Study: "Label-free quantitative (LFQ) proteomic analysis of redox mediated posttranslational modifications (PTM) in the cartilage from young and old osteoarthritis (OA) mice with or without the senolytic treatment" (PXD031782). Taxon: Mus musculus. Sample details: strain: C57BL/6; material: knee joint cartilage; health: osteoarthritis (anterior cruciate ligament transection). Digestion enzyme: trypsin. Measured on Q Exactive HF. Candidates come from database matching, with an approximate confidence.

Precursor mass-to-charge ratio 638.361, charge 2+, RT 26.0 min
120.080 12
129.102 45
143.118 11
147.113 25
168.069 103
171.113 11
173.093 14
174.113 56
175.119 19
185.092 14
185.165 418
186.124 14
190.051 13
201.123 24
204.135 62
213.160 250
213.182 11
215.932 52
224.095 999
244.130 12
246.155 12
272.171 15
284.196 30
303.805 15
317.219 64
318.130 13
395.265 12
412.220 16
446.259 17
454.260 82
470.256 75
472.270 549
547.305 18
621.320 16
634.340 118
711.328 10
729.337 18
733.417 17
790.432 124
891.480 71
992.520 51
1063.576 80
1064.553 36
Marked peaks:
147.11: y1 +K
204.14: y2 +G
317.22: y3 +I
446.26: y4 +E
547.31: y5 +T
634.34: y6 +S
733.42: y7 +V
790.43: y8 +G
891.48: y9 +T
992.52: y10 +T
1063.58: y11 +A
213.16: b2 +IV
284.20: b3 +A
129.10: y1-H2O
186.12: y2-H2O
185.17: a2
244.13: internal GVS
318.13: internal STE
Top candidate: IVATTGVSTEIGK
Confidence: secure
Alternative assignments: none close
Modified residues: none; Elemental formula: C55H98N14O20; Cleavages seen: 11 of 12; Protein match: Sarcoplasmic/endoplasmic reticulum calcium ATPase 1 (Atp2a1, Q8R429); Species: Mus musculus; Peptide ends: one end was not made by the enzyme